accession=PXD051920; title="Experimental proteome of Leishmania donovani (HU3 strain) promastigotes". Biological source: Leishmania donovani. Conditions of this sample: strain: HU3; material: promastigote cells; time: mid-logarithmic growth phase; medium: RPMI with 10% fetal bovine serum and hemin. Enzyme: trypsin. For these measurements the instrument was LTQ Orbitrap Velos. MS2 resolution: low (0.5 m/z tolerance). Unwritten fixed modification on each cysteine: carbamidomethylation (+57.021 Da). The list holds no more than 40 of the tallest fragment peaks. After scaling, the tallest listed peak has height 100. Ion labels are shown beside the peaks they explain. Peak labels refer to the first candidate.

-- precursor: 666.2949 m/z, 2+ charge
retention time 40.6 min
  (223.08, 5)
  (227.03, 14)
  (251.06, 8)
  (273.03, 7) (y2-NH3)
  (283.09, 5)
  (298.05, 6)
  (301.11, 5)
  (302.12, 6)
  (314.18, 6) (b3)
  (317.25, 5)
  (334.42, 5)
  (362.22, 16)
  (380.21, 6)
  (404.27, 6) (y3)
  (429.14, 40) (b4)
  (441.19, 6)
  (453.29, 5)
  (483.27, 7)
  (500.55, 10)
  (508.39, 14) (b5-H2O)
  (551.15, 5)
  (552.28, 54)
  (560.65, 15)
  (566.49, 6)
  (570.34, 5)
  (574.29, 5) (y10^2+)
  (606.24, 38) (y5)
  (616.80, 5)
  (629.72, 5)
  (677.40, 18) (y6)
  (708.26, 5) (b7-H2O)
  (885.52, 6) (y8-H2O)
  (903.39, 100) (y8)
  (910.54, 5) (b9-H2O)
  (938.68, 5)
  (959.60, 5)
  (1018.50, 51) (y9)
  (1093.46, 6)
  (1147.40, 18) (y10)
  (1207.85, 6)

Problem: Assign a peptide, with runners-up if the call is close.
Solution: AIEDPEASDNDR
Confidence: 99%
Close rivals: n/a